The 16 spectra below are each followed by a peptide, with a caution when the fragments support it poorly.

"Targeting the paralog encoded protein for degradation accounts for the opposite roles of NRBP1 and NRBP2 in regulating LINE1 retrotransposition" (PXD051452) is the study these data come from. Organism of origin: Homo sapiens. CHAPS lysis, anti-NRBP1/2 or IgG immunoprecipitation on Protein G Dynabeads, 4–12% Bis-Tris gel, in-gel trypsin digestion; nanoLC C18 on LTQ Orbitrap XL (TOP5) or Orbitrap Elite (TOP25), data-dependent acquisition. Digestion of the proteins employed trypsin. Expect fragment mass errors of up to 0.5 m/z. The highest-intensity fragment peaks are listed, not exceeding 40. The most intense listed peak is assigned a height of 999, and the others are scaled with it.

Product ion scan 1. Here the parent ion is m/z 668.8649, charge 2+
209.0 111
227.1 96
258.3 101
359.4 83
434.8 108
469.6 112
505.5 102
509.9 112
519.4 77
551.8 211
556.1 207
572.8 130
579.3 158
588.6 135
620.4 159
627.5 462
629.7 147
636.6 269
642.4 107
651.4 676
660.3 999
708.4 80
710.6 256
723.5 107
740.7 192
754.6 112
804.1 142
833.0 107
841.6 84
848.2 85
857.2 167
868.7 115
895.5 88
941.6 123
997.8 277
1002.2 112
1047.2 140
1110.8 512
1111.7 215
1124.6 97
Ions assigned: 627.5 is y6, 740.7 is y7 +I, 997.8 is y9 +EQ, 1110.8 is y10 +L, 556.1 is y10^2, 710.6 is b6, 258.3 is y2-NH3, 723.5 is y7-NH3, 469.6 is y4 or b4, 868.7 is y8 or b8, 660.3 is parent-H2O^2, 1111.7 is y10 isotope
First choice: [Acetyl]-AILEQISAHGQK
Probability correct: 50%

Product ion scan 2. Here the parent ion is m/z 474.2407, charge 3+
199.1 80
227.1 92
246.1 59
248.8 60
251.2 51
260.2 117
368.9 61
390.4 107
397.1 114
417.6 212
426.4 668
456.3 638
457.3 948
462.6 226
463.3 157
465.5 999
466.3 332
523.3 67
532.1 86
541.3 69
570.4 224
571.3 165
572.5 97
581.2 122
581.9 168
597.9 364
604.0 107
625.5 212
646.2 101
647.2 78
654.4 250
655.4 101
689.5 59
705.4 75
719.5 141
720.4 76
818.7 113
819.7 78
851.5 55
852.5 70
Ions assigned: 260.2 is y2 +LK, 248.8 is y4^2 +HV, 625.5 is y5 +E, 851.5 is y7 +PE, 426.4 is y7^2, 597.9 is y10^2 +NDN, 227.1 is b2 +[Delta:H(2)C(2)]-IS, 456.3 is b4 +ND, 570.4 is b5 +N, 463.3 is b8^2 +PEE, 581.2 is b10^2 +HV, 368.9 is y6-H2O^2, 417.6 is y7-H2O^2, 199.1 is a2, 532.1 is b9^2 or y9-H2O^2
First choice: [Delta:H(2)C(2)]-ISNDNPEEHVLK
Probability correct: 75%

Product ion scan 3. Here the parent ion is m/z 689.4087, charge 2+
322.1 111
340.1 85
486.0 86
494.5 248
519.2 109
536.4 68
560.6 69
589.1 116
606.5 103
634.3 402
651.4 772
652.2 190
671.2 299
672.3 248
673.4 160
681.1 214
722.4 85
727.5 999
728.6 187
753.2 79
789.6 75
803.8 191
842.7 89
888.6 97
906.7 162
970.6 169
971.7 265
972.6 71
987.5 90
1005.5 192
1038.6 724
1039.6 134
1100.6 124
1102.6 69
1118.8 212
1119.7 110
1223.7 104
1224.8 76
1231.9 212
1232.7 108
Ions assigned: 727.5 is y7, 842.7 is y8 +D, 1038.6 is y10 +PV, 1223.7 is y12 +GQ, 536.4 is b5, 651.4 is b6 +D, 1005.5 is b10, 1118.8 is b11 +L, 634.3 is b6-NH3, 888.6 is b9-H2O, 987.5 is b10-H2O, 1100.6 is b11-H2O, 728.6 is y7 isotope, 1039.6 is y10 isotope, 1119.7 is b11 isotope, 1224.8 is y12 isotope
First choice: [Delta:H(2)C(2)]-KGQPVDPASVLLK
Probability correct: 60%

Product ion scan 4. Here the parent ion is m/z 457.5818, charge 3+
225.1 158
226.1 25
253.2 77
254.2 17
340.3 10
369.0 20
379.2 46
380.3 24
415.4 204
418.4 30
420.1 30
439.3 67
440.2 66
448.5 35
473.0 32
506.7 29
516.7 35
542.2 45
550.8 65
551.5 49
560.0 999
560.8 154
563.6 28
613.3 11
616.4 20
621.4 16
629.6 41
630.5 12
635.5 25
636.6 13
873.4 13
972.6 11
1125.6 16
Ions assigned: 635.5 is y5, 415.4 is y7^2 +GH, 473.0 is y8^2 +D, 560.0 is y10^2 +SS, 616.4 is y11^2 +I, 253.2 is b2 +[Delta:H(2)C(2)]-LI, 340.3 is b3 +S, 542.2 is b5 +SD, 369.0 is b7^2 +GH, 1125.6 is b10 +EFI, 563.6 is b10^2, 225.1 is a2, 636.6 is y5 isotope
First choice: [Delta:H(2)C(2)]-LISSDGHEFIVK
Probability correct: 85%
Bonds covered: 7 of 11
Protein: Elongin-C (ELOC, Q15369)
Residues whose order the peaks leave open: G6-H7, E8-I10, V11-K12

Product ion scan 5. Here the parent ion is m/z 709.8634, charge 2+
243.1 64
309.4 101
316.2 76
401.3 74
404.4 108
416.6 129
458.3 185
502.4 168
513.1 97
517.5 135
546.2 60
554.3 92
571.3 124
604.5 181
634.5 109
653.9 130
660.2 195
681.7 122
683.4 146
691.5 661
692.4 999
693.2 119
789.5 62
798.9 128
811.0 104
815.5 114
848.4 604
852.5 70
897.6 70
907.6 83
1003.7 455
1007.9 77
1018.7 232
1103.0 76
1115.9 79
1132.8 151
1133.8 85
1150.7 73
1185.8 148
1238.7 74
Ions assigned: 404.4 is y4, 517.5 is y5 +I, 604.5 is y6 +S, 848.4 is y8 +ED, 1018.7 is y10 +GL, 1132.8 is y11 +N, 401.3 is b3 +[Delta:H(2)C(2)]-M[Oxidation]LN, 458.3 is b4 +G, 815.5 is b7 +LED, 1185.8 is b11, 1115.9 is y11-NH3, 554.3 is b5-NH3, 683.4 is b6-NH3, 1133.8 is y11 isotope
First choice: [Delta:H(2)C(2)]-M[Oxidation]LNGLEDSIGLSK
Probability correct: 90%
Bonds covered: 8 of 12
Protein: Leucine-rich PPR motif-containing protein, mitochondrial (LRPPRC, P42704)
Residues whose order the peaks leave open: M1-L2, E6-D7, G10-L11, S12-K13

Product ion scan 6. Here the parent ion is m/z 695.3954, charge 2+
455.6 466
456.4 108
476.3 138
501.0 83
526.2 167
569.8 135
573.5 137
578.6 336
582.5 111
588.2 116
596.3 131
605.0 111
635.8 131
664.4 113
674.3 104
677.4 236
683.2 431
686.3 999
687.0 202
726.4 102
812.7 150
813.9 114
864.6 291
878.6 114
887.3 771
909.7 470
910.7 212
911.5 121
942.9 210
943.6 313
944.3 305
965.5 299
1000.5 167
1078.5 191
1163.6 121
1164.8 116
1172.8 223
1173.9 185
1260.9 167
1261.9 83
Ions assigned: 476.3 is y4, 664.4 is y6 +TS, 864.6 is y8 +GE[Methyl], 965.5 is y9 +T, 1078.5 is y10 +L, 596.3 is y11^2 +L, 726.4 is b7, 686.3 is parent-H2O^2
First choice: VVLLTGE[Methyl]TSTDLK
Probability correct: 85%
Bonds covered: 6 of 12
Protein: U5 small nuclear ribonucleoprotein 200 kDa helicase (SNRNP200, O75643)
Residues whose order the peaks leave open: G6-E7, T8-S9, T10-K13

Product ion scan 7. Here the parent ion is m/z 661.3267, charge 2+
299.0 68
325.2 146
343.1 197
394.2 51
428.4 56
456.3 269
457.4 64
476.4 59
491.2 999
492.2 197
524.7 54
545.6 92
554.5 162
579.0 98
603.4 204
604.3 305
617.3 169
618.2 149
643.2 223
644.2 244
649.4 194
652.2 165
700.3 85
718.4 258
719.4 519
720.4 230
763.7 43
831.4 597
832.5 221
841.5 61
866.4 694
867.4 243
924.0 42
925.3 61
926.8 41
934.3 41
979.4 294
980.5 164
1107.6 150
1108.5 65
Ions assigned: 394.2 is y3 +C[Carbamidomethyl]SK, 491.2 is y4 +P, 604.3 is y5 +L, 719.4 is y6 +D, 866.4 is y7 +F, 979.4 is y8 +L, 1107.6 is y9 +Q, 554.5 is y9^2, 343.1 is b3 +[Delta:H(2)C(2)]-TSQ, 456.3 is b4 +L, 603.4 is b5 +F, 718.4 is b6 +D, 831.4 is b7 +L, 325.2 is b3-H2O, 700.3 is b6-H2O, 428.4 is a4, 652.2 is parent-H2O^2, 457.4 is b4 isotope, 492.2 is y4 isotope, 720.4 is y6 isotope, 832.5 is b7 isotope, 867.4 is y7 isotope, 980.5 is y8 isotope, 1108.5 is y9 isotope
First choice: [Delta:H(2)C(2)]-TSQLFDLPC[Carbamidomethyl]SK
Probability correct: 85%
Bonds covered: 7 of 10
Protein: Ataxin-1 (ATXN1, P54253)
Residues whose order the peaks leave open: T1-S2, C9-K11

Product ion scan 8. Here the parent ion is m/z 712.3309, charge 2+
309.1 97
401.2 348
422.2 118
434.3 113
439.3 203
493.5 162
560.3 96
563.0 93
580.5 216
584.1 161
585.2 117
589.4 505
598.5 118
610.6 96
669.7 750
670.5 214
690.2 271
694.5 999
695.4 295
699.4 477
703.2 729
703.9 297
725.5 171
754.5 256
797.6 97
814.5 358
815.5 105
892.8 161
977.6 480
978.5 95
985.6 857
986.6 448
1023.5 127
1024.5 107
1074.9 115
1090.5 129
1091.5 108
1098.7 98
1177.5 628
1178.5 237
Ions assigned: 401.2 is y3 +PER, 699.4 is y6 +PNS, 814.5 is y7 +D, 977.6 is y8 +M[Dioxidation], 1090.5 is y9 +L, 1177.5 is y10 +S, 589.4 is y10^2, 725.5 is b6, 1023.5 is b9 +PNS, 703.2 is parent-H2O^2, 815.5 is y7 isotope, 978.5 is y8 isotope, 1091.5 is y9 isotope, 1178.5 is y10 isotope
First choice: VFSLM[Dioxidation]DPNSPER
Probability correct: 90%
Bonds covered: 6 of 11
Protein: Golgi to ER traffic protein 4 homolog (GET4, Q7L5D6)
Residues whose order the peaks leave open: V1-F2, P7-S9, P10-R12

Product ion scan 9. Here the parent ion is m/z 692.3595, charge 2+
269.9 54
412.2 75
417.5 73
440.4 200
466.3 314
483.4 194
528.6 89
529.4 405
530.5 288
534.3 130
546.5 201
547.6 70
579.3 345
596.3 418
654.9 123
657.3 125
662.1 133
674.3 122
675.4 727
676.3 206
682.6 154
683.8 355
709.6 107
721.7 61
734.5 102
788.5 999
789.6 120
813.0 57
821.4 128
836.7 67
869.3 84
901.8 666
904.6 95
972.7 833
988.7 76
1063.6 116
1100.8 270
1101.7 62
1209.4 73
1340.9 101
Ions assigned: 417.5 is y3 +IER, 546.5 is y4 +E, 675.4 is y5 +E, 788.5 is y6 +L, 901.8 is y7 +L, 972.7 is y8 +A, 1100.8 is y9 +Q, 412.2 is b3 +[Delta:H(2)C(2)]-QEQ, 483.4 is b4 +A, 596.3 is b5 +L, 709.6 is b6 +L, 529.4 is y4-NH3, 466.3 is b4-NH3, 1063.6 is b9-NH3, 683.8 is parent-H2O^2, 547.6 is y4 isotope, 676.3 is y5 isotope, 789.6 is y6 isotope, 1101.7 is y9 isotope
First choice: [Delta:H(2)C(2)]-QEQALLEEIER
Probability correct: 85%
Bonds covered: 7 of 10
Protein: Plectin (PLEC, Q15149)
Residues whose order the peaks leave open: Q1-E2, I9-R11

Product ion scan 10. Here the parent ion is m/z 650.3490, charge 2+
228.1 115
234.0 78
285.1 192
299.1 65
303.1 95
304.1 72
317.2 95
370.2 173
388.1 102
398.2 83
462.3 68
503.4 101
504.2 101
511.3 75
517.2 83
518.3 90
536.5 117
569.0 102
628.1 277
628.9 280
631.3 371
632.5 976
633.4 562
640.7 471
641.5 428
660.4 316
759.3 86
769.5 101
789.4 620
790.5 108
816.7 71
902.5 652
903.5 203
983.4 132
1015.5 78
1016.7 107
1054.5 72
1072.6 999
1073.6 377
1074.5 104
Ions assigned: 317.2 is y3 +AAR, 517.2 is y5 +EA, 660.4 is y6 +E[Methyl], 789.4 is y7 +E, 902.5 is y8 +L, 1015.5 is y9 +L, 1072.6 is y10 +G, 228.1 is b2 +VQ, 285.1 is b3 +G, 398.2 is b4 +L, 511.3 is b5 +L, 983.4 is b9, 299.1 is y3-H2O, 370.2 is y4-H2O or a4, 790.5 is y7 isotope, 903.5 is y8 isotope, 1073.6 is y10 isotope
First choice: VQGLLEE[Methyl]EAAAR
Probability correct: 60%
Also possible: VQGLLEEE[Methyl]AAAR (30%)
Positional isomers that this scan does not fully resolve.
Protein: Sterile alpha motif domain-containing protein 1 (SAMD1, Q6SPF0)

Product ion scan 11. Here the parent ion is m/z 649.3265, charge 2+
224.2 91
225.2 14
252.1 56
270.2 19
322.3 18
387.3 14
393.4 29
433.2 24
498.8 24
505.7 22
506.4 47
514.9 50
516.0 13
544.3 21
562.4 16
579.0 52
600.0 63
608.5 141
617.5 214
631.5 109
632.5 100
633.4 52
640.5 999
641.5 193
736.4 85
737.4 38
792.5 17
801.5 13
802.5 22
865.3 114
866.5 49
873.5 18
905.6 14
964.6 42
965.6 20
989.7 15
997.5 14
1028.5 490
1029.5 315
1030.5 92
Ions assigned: 393.4 is y3 +AM[Oxidation]R, 506.4 is y4 +L, 736.4 is y6 +TE, 865.3 is y7 +E, 1028.5 is y8 +Y, 514.9 is y8^2, 579.0 is y9^2 +K, 270.2 is b2 +[Acetyl]-VK, 433.2 is b3 +Y, 562.4 is b4 +E, 617.5 is y5-H2O, 505.7 is y8-H2O^2, 252.1 is b2-H2O, 544.3 is b4-H2O, 640.5 is parent-H2O^2, 737.4 is y6 isotope, 866.5 is y7 isotope, 1029.5 is y8 isotope
First choice: [Acetyl]-VKYETELAM[Oxidation]R
Probability correct: 85%
Also possible: VK[Acetyl]YETELAM[Oxidation]R (5%)
Positional isomers that this scan does not fully resolve.
Bonds covered: 6 of 9
Protein: Keratin, type I cytoskeletal 18 (KRT18, P05783)
Residues whose order the peaks leave open: T5-E6, A8-R10

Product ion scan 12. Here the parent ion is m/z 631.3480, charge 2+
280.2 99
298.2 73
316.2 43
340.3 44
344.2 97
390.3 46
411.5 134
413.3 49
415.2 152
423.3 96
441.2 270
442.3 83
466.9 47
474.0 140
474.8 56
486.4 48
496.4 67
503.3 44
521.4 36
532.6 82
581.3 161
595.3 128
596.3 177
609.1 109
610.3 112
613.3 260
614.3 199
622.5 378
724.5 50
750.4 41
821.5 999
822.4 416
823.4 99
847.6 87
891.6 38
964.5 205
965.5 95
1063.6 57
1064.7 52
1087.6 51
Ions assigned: 496.4 is y4, 595.3 is y5 +V, 724.5 is y6 +E, 821.5 is y7 +P, 411.5 is y7^2, 964.5 is y8 +E[Methyl], 1063.6 is y9 +V, 532.6 is y9^2, 298.2 is b3 +TPV, 441.2 is b4 +E[Methyl], 1087.6 is b10, 474.0 is y8-H2O^2, 280.2 is b3-H2O, 423.3 is b4-H2O, 413.3 is a4, 622.5 is parent-H2O^2, 442.3 is b4 isotope, 822.4 is y7 isotope, 965.5 is y8 isotope
First choice: TPVE[Methyl]PEVAIHR
Probability correct: 90%
Bonds covered: 7 of 10
Protein: Small ribosomal subunit protein uS10 (RPS20, P60866)
Residues whose order the peaks leave open: T1-P2, A8-H10

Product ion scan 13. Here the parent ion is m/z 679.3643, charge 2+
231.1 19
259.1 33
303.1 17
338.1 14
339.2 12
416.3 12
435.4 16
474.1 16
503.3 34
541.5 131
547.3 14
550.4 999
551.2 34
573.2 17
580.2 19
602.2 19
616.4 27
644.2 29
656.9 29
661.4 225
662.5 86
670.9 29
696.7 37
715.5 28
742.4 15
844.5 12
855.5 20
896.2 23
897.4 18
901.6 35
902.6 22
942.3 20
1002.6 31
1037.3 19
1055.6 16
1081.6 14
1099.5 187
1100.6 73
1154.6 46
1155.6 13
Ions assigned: 416.3 is y4, 503.3 is y5 +S, 616.4 is y6 +L, 715.5 is y7 +V, 901.6 is y9 +GE, 1002.6 is y10 +T, 1099.5 is y11 +P, 550.4 is y11^2, 259.1 is b2 +DE[Methyl], 855.5 is b8, 942.3 is b9 +S, 1055.6 is b10 +L, 1154.6 is b11 +V, 541.5 is y11-H2O^2, 338.1 is b3-H2O, 902.6 is y9 isotope, 1100.6 is y11 isotope, 1155.6 is b11 isotope
First choice: DE[Methyl]PTGEVLSLVGK
Probability correct: 70%
Also possible: D[Methyl]EPTGEVLSLVGK (20%)
Positional isomers that this scan does not fully resolve.
Protein: U5 small nuclear ribonucleoprotein 200 kDa helicase (SNRNP200, O75643)

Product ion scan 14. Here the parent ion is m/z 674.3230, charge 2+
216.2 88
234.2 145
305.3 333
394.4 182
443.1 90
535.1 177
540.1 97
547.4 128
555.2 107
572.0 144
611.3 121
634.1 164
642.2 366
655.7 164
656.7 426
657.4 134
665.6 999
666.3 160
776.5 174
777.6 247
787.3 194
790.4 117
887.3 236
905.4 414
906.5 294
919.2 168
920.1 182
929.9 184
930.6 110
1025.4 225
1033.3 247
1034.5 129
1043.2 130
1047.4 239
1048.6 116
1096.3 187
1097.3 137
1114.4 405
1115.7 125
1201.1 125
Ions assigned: 234.2 is y2 +SK, 305.3 is y3 +A, 547.4 is y5 +EL, 776.5 is y7 +TQ, 905.4 is y8 +E, 1033.3 is y9 +Q, 443.1 is b5, 572.0 is b6 +E, 930.6 is b9 +TQE, 1114.4 is b11 +LA, 887.3 is y8-H2O, 555.2 is b6-NH3, 1025.4 is b10-H2O, 1096.3 is b11-H2O, 665.6 is parent-H2O^2, 906.5 is y8 isotope, 1034.5 is y9 isotope, 1097.3 is b11-H2O isotope
First choice: GGGE[Methyl]QETQELASK
Probability correct: 80%

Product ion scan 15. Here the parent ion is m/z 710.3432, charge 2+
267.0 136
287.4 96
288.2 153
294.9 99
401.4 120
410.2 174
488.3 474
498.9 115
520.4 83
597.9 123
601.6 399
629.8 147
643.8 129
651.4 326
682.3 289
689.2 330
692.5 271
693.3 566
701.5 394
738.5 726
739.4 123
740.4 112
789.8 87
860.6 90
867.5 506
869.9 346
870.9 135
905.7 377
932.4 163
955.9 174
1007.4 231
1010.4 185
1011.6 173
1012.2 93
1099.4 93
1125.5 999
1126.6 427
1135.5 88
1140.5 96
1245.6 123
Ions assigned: 288.2 is y2 +LR, 401.4 is y3 +L, 488.3 is y4 +S, 651.4 is y5 +Y, 738.5 is y6 +S, 867.5 is y7 +E, 1010.4 is y8 +E[Methyl], 1125.5 is y9 +D, 410.2 is b3 +FFD, 682.3 is b5 +E[Methyl]E, 932.4 is b7 +SY, 1245.6 is b10 +SLL, 267.0 is a2, 701.5 is parent-H2O^2, 739.4 is y6 isotope, 1126.6 is y9 isotope
First choice: FFDE[Methyl]ESYSLLR
Probability correct: 85%
Bonds covered: 9 of 10
Protein: Translocon-associated protein subunit delta (SSR4, P51571)
Residues whose order the peaks leave open: none

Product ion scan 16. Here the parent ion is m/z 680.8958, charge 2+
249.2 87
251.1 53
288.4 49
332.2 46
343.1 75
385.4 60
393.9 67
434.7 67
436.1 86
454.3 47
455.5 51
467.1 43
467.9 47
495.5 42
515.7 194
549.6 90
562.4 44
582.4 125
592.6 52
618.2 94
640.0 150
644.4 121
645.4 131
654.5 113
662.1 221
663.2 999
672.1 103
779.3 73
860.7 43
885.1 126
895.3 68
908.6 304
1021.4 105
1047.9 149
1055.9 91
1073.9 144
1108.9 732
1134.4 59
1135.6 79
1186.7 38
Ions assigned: 288.4 is y2 +LR, 515.7 is y4 +NL, 908.6 is y7 +ETY, 1021.4 is y8 +L, 1108.9 is y9 +S, 582.4 is b5, 1073.9 is b9, 1186.7 is b10 +L, 672.1 is parent-H2O^2
First choice: [Delta:H(2)C(2)]-IISLETYNLLR
Probability correct: 85%
Bonds covered: 7 of 10
Protein: Plectin (PLEC, Q15149)
Residues whose order the peaks leave open: I1-I2, T6-Y7, N8-L9